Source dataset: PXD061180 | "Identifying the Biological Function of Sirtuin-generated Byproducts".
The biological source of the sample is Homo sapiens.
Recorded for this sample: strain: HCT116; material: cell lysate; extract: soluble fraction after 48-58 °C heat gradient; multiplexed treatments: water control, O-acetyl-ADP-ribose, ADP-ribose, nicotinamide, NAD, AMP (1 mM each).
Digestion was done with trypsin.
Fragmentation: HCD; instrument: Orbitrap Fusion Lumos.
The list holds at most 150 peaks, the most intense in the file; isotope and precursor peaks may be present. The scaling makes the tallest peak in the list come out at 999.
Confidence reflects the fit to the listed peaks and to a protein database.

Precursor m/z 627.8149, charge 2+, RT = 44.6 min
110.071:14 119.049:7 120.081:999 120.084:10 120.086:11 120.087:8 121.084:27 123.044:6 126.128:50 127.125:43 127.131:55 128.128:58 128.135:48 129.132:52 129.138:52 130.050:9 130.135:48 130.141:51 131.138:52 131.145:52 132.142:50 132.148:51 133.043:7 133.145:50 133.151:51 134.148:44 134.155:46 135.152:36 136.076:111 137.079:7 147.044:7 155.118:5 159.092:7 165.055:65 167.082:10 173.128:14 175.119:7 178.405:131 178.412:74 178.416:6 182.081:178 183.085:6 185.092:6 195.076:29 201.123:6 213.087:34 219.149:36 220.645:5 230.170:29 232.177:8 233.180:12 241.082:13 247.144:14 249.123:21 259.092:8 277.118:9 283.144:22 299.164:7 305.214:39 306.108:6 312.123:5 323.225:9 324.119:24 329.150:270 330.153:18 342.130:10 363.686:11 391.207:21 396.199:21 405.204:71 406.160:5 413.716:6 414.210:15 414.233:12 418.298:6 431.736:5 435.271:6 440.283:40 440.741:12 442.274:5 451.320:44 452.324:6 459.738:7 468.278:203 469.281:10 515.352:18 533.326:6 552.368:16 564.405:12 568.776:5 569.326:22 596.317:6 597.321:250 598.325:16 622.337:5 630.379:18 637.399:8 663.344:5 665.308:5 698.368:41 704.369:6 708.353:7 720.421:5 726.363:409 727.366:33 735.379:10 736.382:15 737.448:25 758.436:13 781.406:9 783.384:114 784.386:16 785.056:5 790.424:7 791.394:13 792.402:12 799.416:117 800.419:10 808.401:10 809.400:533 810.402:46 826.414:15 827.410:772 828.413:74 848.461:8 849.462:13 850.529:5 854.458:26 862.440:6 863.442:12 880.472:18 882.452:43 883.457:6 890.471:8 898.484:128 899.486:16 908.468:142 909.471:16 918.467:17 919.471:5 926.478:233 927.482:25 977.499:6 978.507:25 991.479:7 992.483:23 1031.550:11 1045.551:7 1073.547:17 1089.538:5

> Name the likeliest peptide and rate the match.
(+304.21)-YEETVFY
Match probability: 99%

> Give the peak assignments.
120.081 [immonium F], 126.128 [reporter], 127.125 [reporter], 127.131 [reporter], 128.128 [reporter], 128.135 [reporter], 129.132 [reporter], 129.138 [reporter], 130.135 [reporter], 130.141 [reporter], 131.138 [reporter], 131.145 [reporter], 132.142 [reporter], 132.148 [reporter], 133.145 [reporter], 133.151 [reporter], 134.148 [reporter], 134.155 [reporter], 135.152 [reporter], 136.076 [immonium Y], 137.079 [immonium Y iso1], 173.128 [internal-TV-CO], 182.081 [y(1)], 183.085 [y(1) iso1], 201.123 [internal-TV], 219.149 [internal-VF-CO], 241.082 [internal-EE-H2O], 247.144 [internal-VF], 259.092 [internal-EE], 305.214 [intact tag], 329.150 [y(2)], 330.153 [y(2) iso1], 440.283 [a(1)], 468.278 [b(1)], 469.281 [b(1) iso1], 569.326 [a(2)], 597.321 [b(2)], 598.325 [b(2) iso1], 698.368 [a(3)], 708.353 [b(3)-H2O], 726.363 [b(3)], 727.366 [b(3) iso1], 799.416 [a(4)], 800.419 [a(4) iso1], 809.400 [b(4)-H2O], 810.402 [b(4)-H2O iso1], 827.410 [b(4)], 828.413 [b(4) iso1], 898.484 [a(5)], 899.486 [a(5) iso1], 908.468 [b(5)-H2O], 909.471 [b(5)-H2O iso1], 926.478 [b(5)], 927.482 [b(5) iso1], 1045.551 [a(6)], 1073.547 [b(6)]

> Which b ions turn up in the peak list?
b1, b2, b3, b4, b5 and b6.

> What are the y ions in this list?
y1 and y2.